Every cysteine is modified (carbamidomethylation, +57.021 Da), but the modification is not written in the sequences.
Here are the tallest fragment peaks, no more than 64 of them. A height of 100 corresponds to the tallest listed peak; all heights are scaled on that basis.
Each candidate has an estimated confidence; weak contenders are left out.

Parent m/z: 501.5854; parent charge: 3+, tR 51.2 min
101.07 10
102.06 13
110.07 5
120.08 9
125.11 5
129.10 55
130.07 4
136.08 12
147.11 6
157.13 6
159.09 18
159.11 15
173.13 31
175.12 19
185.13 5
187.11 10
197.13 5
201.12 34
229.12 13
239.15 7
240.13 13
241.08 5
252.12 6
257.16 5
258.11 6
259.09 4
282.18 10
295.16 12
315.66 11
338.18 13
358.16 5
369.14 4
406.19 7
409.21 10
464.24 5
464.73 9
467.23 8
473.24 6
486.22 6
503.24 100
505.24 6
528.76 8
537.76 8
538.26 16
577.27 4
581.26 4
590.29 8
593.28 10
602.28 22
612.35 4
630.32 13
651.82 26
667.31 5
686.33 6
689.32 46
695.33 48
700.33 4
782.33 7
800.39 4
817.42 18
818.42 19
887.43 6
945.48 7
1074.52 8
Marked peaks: 503.24 -> y4 | 695.33 -> y11^2+ | 689.32 -> y5 | 201.12 -> b2 | 173.13 -> a2 | 651.82 -> y10^2+ | 602.28 -> y9^2+ | 175.12 -> y1 | 817.42 -> y6 | 159.09 -> imm(W) | 159.11 -> SV-28 internal | 229.12 -> VE internal | 102.06 -> imm(E) | 101.07 -> imm(Q) | 282.18 -> b3-18 | 593.28 -> y9-18^2+ | 409.21 -> y6^2+ | 187.11 -> SV internal | 464.73 -> y7-17^2+ | 537.76 -> y8^2+ | 1074.52 -> y8 | 528.76 -> y8-18^2+ | 406.19 -> y3 | 945.48 -> y7 | 252.12 -> y4^2+ | 258.11 -> EQ internal | 473.24 -> y7^2+ | 486.22 -> y4-17 | 257.16 -> QK internal | 241.08 -> EE-18 internal | 358.16 -> VEE internal | 259.09 -> EE internal | 800.39 -> y6-17
What it could be: {"LSVEEQKWPCAR": "99%"}
PTMs: only the fixed ones; Monoisotopic mass: 1501.7347 Da; Matched intensity: 65%; Backbone bonds with an ion: 10 of 11; Measured neutral mass: 1501.734 Da; Stretches of unproven order: C10-A11

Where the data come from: Origin (species): Homo sapiens. Proteins were proteolysed with trypsin. The fragmentation method was HCD.